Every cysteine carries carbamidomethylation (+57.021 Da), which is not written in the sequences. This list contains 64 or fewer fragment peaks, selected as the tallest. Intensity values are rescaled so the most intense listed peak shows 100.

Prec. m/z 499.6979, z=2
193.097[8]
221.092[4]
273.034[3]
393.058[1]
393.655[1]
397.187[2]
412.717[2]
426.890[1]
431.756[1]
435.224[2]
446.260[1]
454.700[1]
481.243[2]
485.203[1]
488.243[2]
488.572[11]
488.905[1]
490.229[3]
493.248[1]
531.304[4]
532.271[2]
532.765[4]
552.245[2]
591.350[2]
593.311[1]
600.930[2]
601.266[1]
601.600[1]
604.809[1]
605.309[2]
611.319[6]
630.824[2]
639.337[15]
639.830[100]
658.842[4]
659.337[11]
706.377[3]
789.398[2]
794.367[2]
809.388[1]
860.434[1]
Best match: DAFDENCK
Confidence: uncertain, 60%
Not ruled out: another sequence or form (uncertain, 40%)
Peak labels: no ion series assigned

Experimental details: The sample was taken from Staphylococcus aureus. Experimental condition: strain: USA300 JE2; material: cells; medium: tryptic soy agar with 100 mM MgCl2; time: 24 h growth; extract: streptavidin enrichment of probe-labelled proteins. The proteins underwent trypsin digestion. Fragmentation was carried out by CID, with LTQ Orbitrap as the instrument.